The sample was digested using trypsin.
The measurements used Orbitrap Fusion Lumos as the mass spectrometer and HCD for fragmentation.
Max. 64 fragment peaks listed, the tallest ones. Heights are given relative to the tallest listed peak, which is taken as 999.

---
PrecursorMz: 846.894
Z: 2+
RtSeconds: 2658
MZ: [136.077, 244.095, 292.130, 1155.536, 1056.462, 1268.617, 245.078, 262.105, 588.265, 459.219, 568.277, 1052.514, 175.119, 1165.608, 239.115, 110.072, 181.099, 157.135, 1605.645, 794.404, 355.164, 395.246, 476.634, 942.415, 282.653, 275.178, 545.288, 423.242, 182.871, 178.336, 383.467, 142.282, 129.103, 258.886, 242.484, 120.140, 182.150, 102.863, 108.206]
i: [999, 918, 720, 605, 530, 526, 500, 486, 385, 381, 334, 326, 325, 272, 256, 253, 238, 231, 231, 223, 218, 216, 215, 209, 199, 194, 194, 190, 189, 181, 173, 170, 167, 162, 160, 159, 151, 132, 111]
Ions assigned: imm. Y (136.077) | y2-18 (244.095) | int. YQ (292.130) | b10 (1155.536) | b9 (1056.462) | b11 (1268.617) | y2-17 (245.078) | y2 (262.105) | b5 (588.265) | b4 (459.219) | int. PEQNV (568.277) | int. PEQ (355.164) | b8 (942.415)
Candidates:
1) KTNDEPEQNVIYQD | 99%
Theoretical neutral mass: 1691.7639 Da; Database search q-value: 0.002; Observed mass: 1691.773 Da; Residues the ladder does not order: K1-D4, P6-Q8, Q13-D14